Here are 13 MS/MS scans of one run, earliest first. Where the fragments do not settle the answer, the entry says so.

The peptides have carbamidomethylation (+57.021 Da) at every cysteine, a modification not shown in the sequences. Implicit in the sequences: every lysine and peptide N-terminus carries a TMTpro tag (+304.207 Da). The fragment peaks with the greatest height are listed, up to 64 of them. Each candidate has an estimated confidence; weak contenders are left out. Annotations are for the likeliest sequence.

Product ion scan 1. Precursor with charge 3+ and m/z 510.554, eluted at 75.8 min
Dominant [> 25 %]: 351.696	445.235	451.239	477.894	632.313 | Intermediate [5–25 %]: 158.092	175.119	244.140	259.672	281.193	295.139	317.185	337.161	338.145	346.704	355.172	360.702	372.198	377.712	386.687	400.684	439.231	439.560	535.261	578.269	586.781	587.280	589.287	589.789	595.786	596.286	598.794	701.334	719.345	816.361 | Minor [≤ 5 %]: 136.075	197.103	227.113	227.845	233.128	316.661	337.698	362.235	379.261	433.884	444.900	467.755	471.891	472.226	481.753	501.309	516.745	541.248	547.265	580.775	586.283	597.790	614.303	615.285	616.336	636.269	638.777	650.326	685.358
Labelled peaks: y1 +R at 175.119, b1 +G at 362.235, b2²⁺ +R at 259.672, b3²⁺ +D at 317.185, b4²⁺ +S[Phospho] at 400.684, y1-NH3 at 158.092, y2-H3PO4 at 244.140, y3-H3PO4 at 372.198, y4-H3PO4 at 535.261, y5-H3PO4 at 632.313, y5-H3PO4²⁺ at 316.661, b2-NH3 at 501.309, b3-NH3 at 616.336, b4-H3PO4²⁺ at 351.696, b6-H3PO4²⁺ at 481.753, precursor-H3PO4³⁺ at 477.894, immonium Y at 136.075
Match: GRDS[Phospho]PYQS[Phospho]R
ID confidence: 99%

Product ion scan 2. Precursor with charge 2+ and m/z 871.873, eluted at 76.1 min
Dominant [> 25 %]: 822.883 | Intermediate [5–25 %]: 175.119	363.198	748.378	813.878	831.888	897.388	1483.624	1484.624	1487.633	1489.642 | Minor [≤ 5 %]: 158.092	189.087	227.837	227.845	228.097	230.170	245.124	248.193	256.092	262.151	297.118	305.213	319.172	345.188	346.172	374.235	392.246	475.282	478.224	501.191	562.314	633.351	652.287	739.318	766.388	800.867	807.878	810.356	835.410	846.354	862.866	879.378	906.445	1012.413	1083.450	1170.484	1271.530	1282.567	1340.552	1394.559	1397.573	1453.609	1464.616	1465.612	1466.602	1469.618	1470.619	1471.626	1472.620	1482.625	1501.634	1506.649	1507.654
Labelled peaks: y1 +R at 175.119, y2 +S at 262.151, y3 +T at 363.198, y4 +D at 478.224, y6 +SS at 652.287, y7 +S at 739.318, y8 +A at 810.356, y9 +S at 897.388, y10 +D at 1012.413, y11 +A at 1083.450, y12 +S at 1170.484, y13 +T at 1271.530, b5 at 846.354, y1-NH3 at 158.092, y2-NH3 at 245.124, y3-H2O at 345.188, y3-NH3 at 346.172, y9-H2O at 879.378, b2-H3PO4 at 475.282, b3-H3PO4 at 562.314, b4-H3PO4 at 633.351, b5-H3PO4 at 748.378, b6-H3PO4 at 835.410, b7-H3PO4 at 906.445, b11-H3PO4 at 1282.567, precursor-H3PO4²⁺ at 822.883, precursor-H2O²⁺ at 862.866, TS internal at 189.087, cleaved tag at 305.213
Match: S[Phospho]TSADSASSSDTSR
ID confidence: 90%
Other contenders: ST[Phospho]SADSASSSDTSR - 5%

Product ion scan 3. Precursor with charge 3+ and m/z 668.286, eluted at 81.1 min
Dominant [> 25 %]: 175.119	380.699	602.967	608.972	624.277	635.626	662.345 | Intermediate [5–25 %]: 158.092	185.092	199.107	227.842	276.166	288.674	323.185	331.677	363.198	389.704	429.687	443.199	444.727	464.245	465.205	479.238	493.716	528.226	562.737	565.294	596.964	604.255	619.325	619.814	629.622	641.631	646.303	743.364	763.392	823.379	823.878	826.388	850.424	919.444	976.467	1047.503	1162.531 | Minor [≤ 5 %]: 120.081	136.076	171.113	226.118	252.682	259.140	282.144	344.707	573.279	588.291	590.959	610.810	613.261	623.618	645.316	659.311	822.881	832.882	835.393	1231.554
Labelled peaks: y1 +R at 175.119, y2 +T at 276.166, y3 +S at 363.198, y4 +T at 464.245, y5 +T at 565.294, y6 +P at 662.345, y6²⁺ at 331.677, y7 +T at 763.392, y8 +S at 850.424, b2²⁺ +RD at 288.674, b4²⁺ +S[Phospho]D at 429.687, b5²⁺ +A at 465.205, b6²⁺ +G at 493.716, y1-NH3 at 158.092, y2-NH3 at 259.140, y6-NH3 at 645.316, y9-H3PO4 at 919.444, y10-H3PO4 at 976.467, y11-H3PO4 at 1047.503, y12-H3PO4 at 1162.531, b3-H3PO4²⁺ at 323.185, b4-H3PO4²⁺ at 380.699, b6-H3PO4²⁺ at 444.727, b7-H3PO4²⁺ at 528.226, precursor-H3PO4³⁺ at 635.626, TP-CO internal at 171.113, TP internal at 199.107
Match: RDS[Phospho]DAGS[Phospho]STPTTSTR
ID confidence: 99%

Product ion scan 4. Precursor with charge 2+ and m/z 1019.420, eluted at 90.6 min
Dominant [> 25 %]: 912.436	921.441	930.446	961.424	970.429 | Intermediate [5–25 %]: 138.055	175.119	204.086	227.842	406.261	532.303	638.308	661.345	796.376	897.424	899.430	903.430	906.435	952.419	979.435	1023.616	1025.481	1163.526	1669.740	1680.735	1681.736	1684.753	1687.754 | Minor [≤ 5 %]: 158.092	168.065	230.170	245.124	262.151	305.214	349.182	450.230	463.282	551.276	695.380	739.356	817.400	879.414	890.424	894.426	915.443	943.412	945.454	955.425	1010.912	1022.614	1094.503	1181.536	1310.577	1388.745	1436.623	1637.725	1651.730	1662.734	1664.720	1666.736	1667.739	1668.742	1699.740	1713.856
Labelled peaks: y1 +R at 175.119, y2 +S at 262.151, y3 +S at 349.182, y4 +T at 450.230, y5 +T at 551.276, y6 +S at 638.308, y7 +T at 739.356, y8 +G at 796.376, y9 +T at 897.424, y10 +Q at 1025.481, b1 +T at 406.261, b2 +G at 463.282, y1-NH3 at 158.092, y2-NH3 at 245.124, y9-H2O at 879.414, y11-H3PO4 at 1094.503, y12-H3PO4 at 1181.536, y13-H3PO4 at 1310.577, b3-H3PO4 at 532.303, b4-H3PO4 at 661.345, precursor-H3PO4²⁺ at 970.429, precursor-NH3²⁺ at 1010.912, cleaved tag at 305.214
Match: TGS[Phospho]ESS[Phospho]QTGTSTTSSR
ID confidence: 85%
Other contenders: TGS[Phospho]ES[Phospho]SQTGTSTTSSR - 10%

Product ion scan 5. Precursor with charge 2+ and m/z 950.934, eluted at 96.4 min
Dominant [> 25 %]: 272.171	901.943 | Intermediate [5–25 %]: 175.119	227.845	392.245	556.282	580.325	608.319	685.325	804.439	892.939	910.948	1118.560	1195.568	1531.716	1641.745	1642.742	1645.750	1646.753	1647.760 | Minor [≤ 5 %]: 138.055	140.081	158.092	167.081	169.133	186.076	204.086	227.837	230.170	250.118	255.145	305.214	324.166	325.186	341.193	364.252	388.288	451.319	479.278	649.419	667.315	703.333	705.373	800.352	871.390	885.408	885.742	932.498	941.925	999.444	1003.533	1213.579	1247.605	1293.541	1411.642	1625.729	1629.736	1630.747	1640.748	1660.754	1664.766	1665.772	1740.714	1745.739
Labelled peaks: y1 +R at 175.119, y2 +P at 272.171, y11 at 1293.541, b1 +S at 392.245, b2 +S at 479.278, b3 +E at 608.319, b4 +P at 705.373, b5 +V at 804.439, b6 +Q at 932.498, b7 +A at 1003.533, b8 +D at 1118.560, b9 +E at 1247.605, y1-NH3 at 158.092, y2-NH3 at 255.145, y3-H3PO4 at 341.193, y5-H3PO4 at 556.282, y6-H3PO4 at 685.325, y7-H3PO4 at 800.352, y8-H3PO4 at 871.390, y9-H3PO4 at 999.444, y11-H3PO4 at 1195.568, y13-H3PO4 at 1411.642, b12-H3PO4 at 1531.716, a1 at 364.252, a3 at 580.325, precursor-H3PO4²⁺ at 901.943, precursor-H2O²⁺ at 941.925, PVQ internal at 325.186, cleaved tag at 305.214
Match: SSEPVQADESQS[Phospho]PR
ID confidence: 98%

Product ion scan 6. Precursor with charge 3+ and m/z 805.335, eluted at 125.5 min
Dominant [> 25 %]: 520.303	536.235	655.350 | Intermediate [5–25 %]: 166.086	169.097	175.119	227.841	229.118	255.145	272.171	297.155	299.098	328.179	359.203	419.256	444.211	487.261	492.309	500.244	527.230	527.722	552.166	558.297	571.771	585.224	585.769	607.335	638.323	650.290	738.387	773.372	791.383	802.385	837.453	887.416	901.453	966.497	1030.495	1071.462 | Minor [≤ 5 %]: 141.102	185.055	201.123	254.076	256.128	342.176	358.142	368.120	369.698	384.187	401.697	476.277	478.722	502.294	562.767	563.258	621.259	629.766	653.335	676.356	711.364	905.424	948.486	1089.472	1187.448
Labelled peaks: y1 +R at 175.119, y2 +P at 272.171, y3 +S at 359.203, y4 +Q at 487.261, y5 +A at 558.297, y6 +P at 655.350, y6²⁺ at 328.179, y7 +M[Oxidation] at 802.385, y7²⁺ at 401.697, y8 +V at 901.453, y9 +E at 1030.495, b1 +N at 419.256, b2 +T at 520.303, b3 +S at 607.335, y2-NH3 at 255.145, y3-NH3 at 342.176, y6-NH3 at 638.323, y7-CH4SO at 738.387, y7-CH4SO²⁺ at 369.698, y8-CH4SO at 837.453, y9-CH4SO at 966.497, b2-H2O at 502.294, b4-H3PO4 at 676.356, b5-H3PO4 at 791.383, b6-H3PO4 at 905.424, b8-H3PO4 at 1187.448, a2 at 492.309, PA-CO internal at 141.102, PA internal at 169.097, VE-CO internal at 201.123, VE internal at 229.118, PAQ internal at 297.155, PAQS internal at 384.187
Match: NTSS[Phospho]DNS[Phospho]DVEVM[Oxidation]PAQSPR
ID confidence: 95%

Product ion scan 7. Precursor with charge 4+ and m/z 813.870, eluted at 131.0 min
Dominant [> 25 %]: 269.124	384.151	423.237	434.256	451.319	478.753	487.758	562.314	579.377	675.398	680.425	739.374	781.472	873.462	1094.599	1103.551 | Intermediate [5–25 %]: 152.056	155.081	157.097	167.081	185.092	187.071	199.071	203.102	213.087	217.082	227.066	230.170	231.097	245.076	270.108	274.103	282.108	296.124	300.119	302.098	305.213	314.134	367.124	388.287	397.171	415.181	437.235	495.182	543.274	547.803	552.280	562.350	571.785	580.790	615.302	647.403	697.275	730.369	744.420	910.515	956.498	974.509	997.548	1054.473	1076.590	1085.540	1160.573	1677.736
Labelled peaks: y1 +K at 451.319, y2 +Q at 579.377, y3 +T at 680.425, y4 +T at 781.472, y5 +E at 910.515, y6 +S at 997.548, y7 +P at 1094.599, y7²⁺ at 547.803, y11²⁺ at 739.374, b1 +E at 434.256, b2 +Q at 562.314, b3 +L at 675.398, y2-NH3 at 562.350, y7-H2O at 1076.590, y11-H2O²⁺ at 730.369, b4-H3PO4 at 744.420, b5-H3PO4 at 873.462, b6-H3PO4 at 974.509, b6-H2O at 1054.473, b7-H3PO4 at 1103.551, b8-H3PO4 at 1160.573, b13-H3PO4 at 1677.736, a3 at 647.403, PG internal at 155.081, PS-CO internal at 157.097, PS-H2O internal at 167.081, PS internal at 185.092, EG internal at 187.071, SE-H2O internal at 199.071, TT internal at 203.102, DP internal at 213.087, SE internal at 217.082, ED-H2O internal at 227.066, ET internal at 231.097, ED internal at 245.076, PGN internal at 269.124, EGS internal at 274.103, DPS-H2O internal at 282.108, PSE-H2O internal at 296.124, DPS internal at 300.119, GED internal at 302.098, PSE internal at 314.134, PGND internal at 384.151, PSET internal at 415.181, cleaved tag at 305.213
Match: EQLS[Phospho]ETEGSGEDEPGNDPSETTQK
ID confidence: 98%

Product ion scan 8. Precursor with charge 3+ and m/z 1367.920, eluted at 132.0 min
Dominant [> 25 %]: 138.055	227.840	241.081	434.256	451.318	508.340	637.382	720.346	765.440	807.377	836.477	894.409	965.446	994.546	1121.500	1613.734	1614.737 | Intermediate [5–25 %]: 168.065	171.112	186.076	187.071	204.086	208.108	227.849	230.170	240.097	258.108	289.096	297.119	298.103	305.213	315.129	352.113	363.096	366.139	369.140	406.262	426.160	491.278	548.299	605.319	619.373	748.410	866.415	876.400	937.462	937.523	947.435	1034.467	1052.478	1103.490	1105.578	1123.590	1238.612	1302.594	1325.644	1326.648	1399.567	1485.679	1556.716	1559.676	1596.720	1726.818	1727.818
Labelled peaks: y1 +K at 451.318, y2 +G at 508.340, y3 +E at 637.382, y4 +Q at 765.440, y5 +A at 836.477, y6 +T at 937.523, y7 +G at 994.546, y8 +E at 1123.590, y9 +D at 1238.612, y10 +S at 1325.644, y11 +C at 1485.679, y12 +A at 1556.716, y13 +G at 1613.734, y14 +I at 1726.818, b1 +E at 434.256, b2 +G at 491.278, b3 +G at 548.299, b4 +G at 605.319, b5 +D at 720.346, b6 +S at 807.377, b7 +S at 894.409, b8 +A at 965.446, b9 +S at 1052.478, y3-H2O at 619.373, y4-NH3 at 748.410, y8-H2O at 1105.578, y13-NH3 at 1596.720, b7-H2O at 876.400, b8-H2O at 947.435, b9-H2O at 1034.467, b10-H3PO4 at 1121.500, b12-H2O at 1399.567, a1 at 406.262, a7 at 866.415, IG internal at 171.112, GE internal at 187.071, EQ-H2O internal at 240.097, EQ internal at 258.108, GAC internal at 289.096, EQG-H2O internal at 297.119, EQG internal at 315.129, CSD internal at 363.096, cleaved tag at 305.213, y10 isotope at 1326.648, y13 isotope at 1614.737, y14 isotope at 1727.818
Match: EGGGDSSASS[Phospho]PTEEEQEQGEIGACSDEGTAQEGK
ID confidence: 95%

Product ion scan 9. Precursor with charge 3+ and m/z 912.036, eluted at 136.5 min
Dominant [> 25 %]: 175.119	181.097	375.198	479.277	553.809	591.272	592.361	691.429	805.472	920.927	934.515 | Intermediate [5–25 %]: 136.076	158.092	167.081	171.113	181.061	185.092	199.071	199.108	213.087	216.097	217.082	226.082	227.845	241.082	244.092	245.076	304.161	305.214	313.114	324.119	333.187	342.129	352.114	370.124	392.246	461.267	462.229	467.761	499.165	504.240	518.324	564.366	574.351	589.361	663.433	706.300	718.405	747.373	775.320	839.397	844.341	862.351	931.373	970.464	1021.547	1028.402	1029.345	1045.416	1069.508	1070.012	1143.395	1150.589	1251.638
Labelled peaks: y1 +R at 175.119, y2 +E at 304.161, y3 +A at 375.198, y4 +E at 504.240, y5 +S at 591.272, y6 +D at 706.300, b1 +S at 392.246, b2 +S at 479.277, b3 +L at 592.361, b4 +V at 691.429, b5 +N at 805.472, b6 +E at 934.515, b7 +S at 1021.547, b8 +E at 1150.589, b9 +T at 1251.638, y1-NH3 at 158.092, y7-H3PO4 at 775.320, y8-H3PO4 at 862.351, y9-H3PO4 at 1029.345, y10-H3PO4 at 1143.395, b2-H2O at 461.267, b3-H2O at 574.351, a3 at 564.366, a4 at 663.433, ES-H2O internal at 199.071, TN internal at 216.097, ES internal at 217.082, NE-H2O internal at 226.082, NE internal at 244.092, cleaved tag at 305.214
Match: SSLVNESETNQNS[Phospho]SS[Phospho]DSEAER
ID confidence: 85%
Other contenders: SSLVNESETNQNS[Phospho]S[Phospho]SDSEAER - 10%

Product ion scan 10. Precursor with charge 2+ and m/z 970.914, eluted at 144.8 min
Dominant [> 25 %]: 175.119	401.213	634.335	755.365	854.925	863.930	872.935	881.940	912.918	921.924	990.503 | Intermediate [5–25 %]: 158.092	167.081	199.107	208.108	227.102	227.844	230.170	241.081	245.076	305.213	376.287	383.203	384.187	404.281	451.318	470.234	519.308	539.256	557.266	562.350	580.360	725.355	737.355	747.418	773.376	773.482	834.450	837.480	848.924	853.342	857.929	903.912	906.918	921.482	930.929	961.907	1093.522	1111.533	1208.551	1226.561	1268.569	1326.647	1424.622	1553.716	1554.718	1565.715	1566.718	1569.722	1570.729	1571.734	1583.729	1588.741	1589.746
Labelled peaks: y1 +R at 175.119, y3 +PE at 401.213, y7 at 853.342, b1 +V at 404.281, b2 +D at 519.308, b3 +D at 634.335, b4 +L at 747.418, b5 +S at 834.450, b6 +S at 921.482, y1-NH3 at 158.092, y3-H2O at 383.203, y3-NH3 at 384.187, y4-H3PO4 at 470.234, y5-H3PO4 at 557.266, y7-H3PO4 at 755.365, b7-H3PO4 at 990.503, b9-H2O at 1268.569, a1 at 376.287, precursor-H3PO4²⁺ at 921.924, precursor-H2O²⁺ at 961.907, PT internal at 199.107, PE internal at 227.102, cleaved tag at 305.213
Match: VDDLSSS[Phospho]PTSS[Phospho]PER
ID confidence: 95%

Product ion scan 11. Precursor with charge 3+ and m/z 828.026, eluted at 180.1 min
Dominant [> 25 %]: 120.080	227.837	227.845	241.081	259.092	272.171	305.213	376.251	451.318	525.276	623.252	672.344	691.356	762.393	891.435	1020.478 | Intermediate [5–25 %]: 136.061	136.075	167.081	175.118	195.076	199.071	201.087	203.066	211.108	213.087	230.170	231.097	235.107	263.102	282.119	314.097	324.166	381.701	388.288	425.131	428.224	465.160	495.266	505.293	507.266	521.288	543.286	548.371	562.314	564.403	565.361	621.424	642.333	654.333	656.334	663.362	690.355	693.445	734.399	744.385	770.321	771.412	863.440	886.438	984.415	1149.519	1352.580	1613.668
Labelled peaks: y1 +R at 175.118, y2 +P at 272.171, y5 +PSS[Phospho] at 623.252, y6 +F at 770.321, y8 +DV at 984.415, b1 +A at 376.251, b2 +E at 505.293, b3 +G at 562.314, b4 +E at 691.356, b5 +A at 762.393, b6 +E at 891.435, b7 +E at 1020.478, b8 +E at 1149.519, b12 at 1613.668, y4-H3PO4 at 428.224, y5-H3PO4 at 525.276, y6-H3PO4 at 672.344, y7-H3PO4 at 771.412, y8-H3PO4 at 886.438, b5-H2O at 744.385, a4 at 663.362, a5 at 734.399, a6 at 863.440, EA internal at 201.087, SD internal at 203.066, EE-CO internal at 231.097, DF-CO internal at 235.107, EE-H2O internal at 241.081, EE internal at 259.092, DF internal at 263.102, SDFD internal at 465.160, immonium F at 120.080, cleaved tag at 305.213
Match: AEGEAEEESDFDVFPSS[Phospho]PR
ID confidence: 90%
Other contenders: AEGEAEEESDFDVFPS[Phospho]SPR - 5%

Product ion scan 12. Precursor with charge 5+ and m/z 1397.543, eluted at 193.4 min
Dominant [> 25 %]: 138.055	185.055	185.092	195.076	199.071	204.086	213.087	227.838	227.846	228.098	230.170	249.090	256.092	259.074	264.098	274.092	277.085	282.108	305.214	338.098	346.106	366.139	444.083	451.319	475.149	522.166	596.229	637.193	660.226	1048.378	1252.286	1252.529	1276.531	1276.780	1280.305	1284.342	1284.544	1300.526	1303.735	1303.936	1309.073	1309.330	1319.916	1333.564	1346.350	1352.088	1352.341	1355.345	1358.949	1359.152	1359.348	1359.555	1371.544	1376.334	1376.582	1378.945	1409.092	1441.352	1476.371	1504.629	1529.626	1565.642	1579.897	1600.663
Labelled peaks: -
Match: no peptide assigned

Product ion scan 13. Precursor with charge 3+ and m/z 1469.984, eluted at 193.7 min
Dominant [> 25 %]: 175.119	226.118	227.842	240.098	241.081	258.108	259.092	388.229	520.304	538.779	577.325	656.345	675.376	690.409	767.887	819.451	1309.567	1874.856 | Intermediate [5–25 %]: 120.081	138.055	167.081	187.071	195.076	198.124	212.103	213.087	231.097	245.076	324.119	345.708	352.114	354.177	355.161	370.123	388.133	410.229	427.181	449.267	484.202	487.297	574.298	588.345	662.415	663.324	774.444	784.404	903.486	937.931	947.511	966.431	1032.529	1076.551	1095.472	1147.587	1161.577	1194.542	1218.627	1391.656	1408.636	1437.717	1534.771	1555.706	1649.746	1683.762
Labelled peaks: y1 +R at 175.119, y3 +NV at 388.229, y4 +V at 487.297, y5 +T at 588.345, y6 +S at 675.376, y7 +V at 774.444, y8 +E at 903.486, y9 +E at 1032.529, y10 +E at 1161.577, y12 +TE at 1391.656, y14 +EE at 1649.746, y16 +PQ at 1874.856, y16²⁺ at 937.931, b3 +END at 663.324, b6 +SSE at 966.431, b7 +E at 1095.472, b8 +V at 1194.542, b9 +D at 1309.567, b10 +V at 1408.636, b11 +F at 1555.706, b12 +Q at 1683.762, a2 at 520.304, PQE internal at 355.161, EEE-H2O internal at 370.123, EEE internal at 388.133, PVDD internal at 427.181, PQEE internal at 484.202, immonium F at 120.081
Match: ENDSSEEVDVFQGSS[Phospho]PVDDIPQEETEEEEVSTVNVR
ID confidence: 80%
Other contenders: ENDSSEEVDVFQGS[Phospho]SPVDDIPQEETEEEEVSTVNVR - 15%

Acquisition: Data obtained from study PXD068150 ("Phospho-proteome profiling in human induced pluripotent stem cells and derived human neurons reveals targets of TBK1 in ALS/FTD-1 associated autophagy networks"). Sample origin: Homo sapiens. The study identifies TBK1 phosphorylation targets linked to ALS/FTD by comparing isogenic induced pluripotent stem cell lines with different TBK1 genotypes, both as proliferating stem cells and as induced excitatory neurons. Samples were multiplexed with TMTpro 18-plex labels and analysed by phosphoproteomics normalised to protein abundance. Cell pellets lysed in guanidine HCl, reduced, alkylated, LysC/trypsin digested, TMTpro 18-plex labelled and pooled; TiO2 phosphopeptide enrichment with flow-through kept; high-pH reversed-phase fractionation; Orbitrap LC-MS/MS with HCD MS2. Experimental condition: method: TMTpro 18-plex, Orbitrap HCD MS2. The peptides come from proteins digested with trypsin. Fragmentation used: HCD.